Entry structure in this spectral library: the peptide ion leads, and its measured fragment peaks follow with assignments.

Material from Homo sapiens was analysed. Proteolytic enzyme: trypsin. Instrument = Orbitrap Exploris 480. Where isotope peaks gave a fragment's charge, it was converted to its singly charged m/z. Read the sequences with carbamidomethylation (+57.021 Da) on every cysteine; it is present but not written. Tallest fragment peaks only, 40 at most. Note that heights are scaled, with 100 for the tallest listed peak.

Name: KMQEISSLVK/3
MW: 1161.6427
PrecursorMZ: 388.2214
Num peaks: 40
129.102 50 y1-H2O
130.050 6
130.086 20 y1-NH3
136.076 7
147.113 45 y1
173.128 12 internal IS-CO
175.071 9 internal SS
175.119 7
185.165 6
195.113 10
197.128 18
201.123 17 internal IS
212.139 10
213.124 7
241.082 10
246.181 43 y2
258.108 18 internal QE
260.107 8 internal MQ
260.143 16 b2
267.169 7 y5++
270.145 44 internal ISS-H2O
288.155 28 internal ISS
292.664 8
301.670 8
359.229 6
359.265 13 y3
370.190 10 b3-H2O
371.171 8 b3-NH3
424.219 7
446.297 29 y4
480.281 6
482.206 7
499.233 23 b4-H2O
500.214 11 b4-NH3
517.244 59 b4
533.329 100 y5
587.235 6
630.327 6 b5
646.412 8 y6
799.383 7
P(correct): 0.99